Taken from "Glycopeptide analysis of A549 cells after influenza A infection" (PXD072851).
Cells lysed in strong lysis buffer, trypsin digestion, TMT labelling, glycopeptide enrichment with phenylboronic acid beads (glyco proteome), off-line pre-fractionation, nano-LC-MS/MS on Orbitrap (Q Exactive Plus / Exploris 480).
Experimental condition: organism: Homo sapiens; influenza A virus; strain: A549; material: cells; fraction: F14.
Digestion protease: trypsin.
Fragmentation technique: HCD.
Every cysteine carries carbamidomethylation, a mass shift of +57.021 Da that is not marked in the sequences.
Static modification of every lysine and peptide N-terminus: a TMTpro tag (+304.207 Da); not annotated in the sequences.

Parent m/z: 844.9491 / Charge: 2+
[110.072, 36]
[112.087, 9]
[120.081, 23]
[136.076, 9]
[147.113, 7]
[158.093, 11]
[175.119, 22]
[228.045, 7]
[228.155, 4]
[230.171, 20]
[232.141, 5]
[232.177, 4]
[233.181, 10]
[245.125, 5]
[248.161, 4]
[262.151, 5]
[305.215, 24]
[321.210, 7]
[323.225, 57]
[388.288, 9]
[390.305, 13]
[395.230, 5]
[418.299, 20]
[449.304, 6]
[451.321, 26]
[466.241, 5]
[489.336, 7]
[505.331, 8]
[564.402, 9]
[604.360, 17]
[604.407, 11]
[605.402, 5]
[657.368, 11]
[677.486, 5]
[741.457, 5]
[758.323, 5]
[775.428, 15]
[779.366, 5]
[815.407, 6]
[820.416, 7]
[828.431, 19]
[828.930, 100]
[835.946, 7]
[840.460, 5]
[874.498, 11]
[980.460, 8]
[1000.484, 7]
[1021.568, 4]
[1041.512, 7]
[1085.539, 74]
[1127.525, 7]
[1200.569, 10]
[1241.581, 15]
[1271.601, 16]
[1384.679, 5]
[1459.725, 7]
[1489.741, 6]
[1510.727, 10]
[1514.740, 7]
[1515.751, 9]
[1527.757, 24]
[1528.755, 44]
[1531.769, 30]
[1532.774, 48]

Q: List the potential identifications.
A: LADGNVFTTGFSR
Confidence in the match: 0.99

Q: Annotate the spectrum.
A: 112.087 [imm(R-NH3)] | 120.081 [imm(F)] | 158.093 [y1-NH3] | 175.119 [y1] | 245.125 [y2-NH3] | 262.151 [y2] | 305.215 [whole tag] | 390.305 [a1] | 418.299 [b1] | 466.241 [y4] | 489.336 [b2] | 604.360 [b3] | 775.428 [b5] | 815.407 [y7] | 835.946 [p-H2O(2+)] | 874.498 [b6] | 1021.568 [b7] | 1085.539 [y10] | 1200.569 [y11] | 1271.601 [y12]

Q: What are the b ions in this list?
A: b1, b2, b3, b5, b6 and b7.

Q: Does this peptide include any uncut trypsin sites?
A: Count: 0.